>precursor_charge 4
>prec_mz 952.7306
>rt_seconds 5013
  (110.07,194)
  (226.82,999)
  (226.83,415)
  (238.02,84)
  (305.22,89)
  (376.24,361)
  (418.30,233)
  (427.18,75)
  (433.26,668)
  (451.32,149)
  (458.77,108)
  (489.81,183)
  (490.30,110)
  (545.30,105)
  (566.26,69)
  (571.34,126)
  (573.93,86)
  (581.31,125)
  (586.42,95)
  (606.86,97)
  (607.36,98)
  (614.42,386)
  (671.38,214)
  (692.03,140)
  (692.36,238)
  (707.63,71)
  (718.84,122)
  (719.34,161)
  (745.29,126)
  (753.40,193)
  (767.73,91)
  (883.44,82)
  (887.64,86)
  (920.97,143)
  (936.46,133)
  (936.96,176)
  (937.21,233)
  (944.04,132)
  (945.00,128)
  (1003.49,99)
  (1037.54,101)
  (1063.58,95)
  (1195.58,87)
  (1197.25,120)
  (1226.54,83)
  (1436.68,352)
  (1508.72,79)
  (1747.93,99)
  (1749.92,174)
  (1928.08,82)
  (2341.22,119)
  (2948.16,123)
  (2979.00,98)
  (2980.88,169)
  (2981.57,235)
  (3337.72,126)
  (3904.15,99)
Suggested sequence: (tmtpro)-LPVHNIYAEYVHFADLNAPLNDDEHAQLER
Posterior probability: 90%
Precursor mass error: -1.2 ppm; Bond coverage: 14 of 29; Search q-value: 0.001; Measured neutral mass: 3806.893 Da; Order taken from the database: P2-V3, Y10-D15, L16-N17, P19-L20, N21-E24, H25-A26, Q27-R30
Annotation:
545.30 y4
753.40 y6
1226.54 y10
1436.68 y12
718.84 y12^2
418.30 b1
614.42 b3
376.24 b4^2
433.26 b5^2
489.81 b6^2
571.34 b7^2
606.86 b8^2
671.38 b9^2
1037.54 b15^2
692.03 b15^3
767.73 b17^3
586.42 a3
110.07 Imm-H
305.22 cleaved tag
607.36 b8^2 isotope
692.36 b15^3 isotope
719.34 y12^2 isotope

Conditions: Digestion enzyme: trypsin. Acquisition instrument: Orbitrap Fusion Lumos.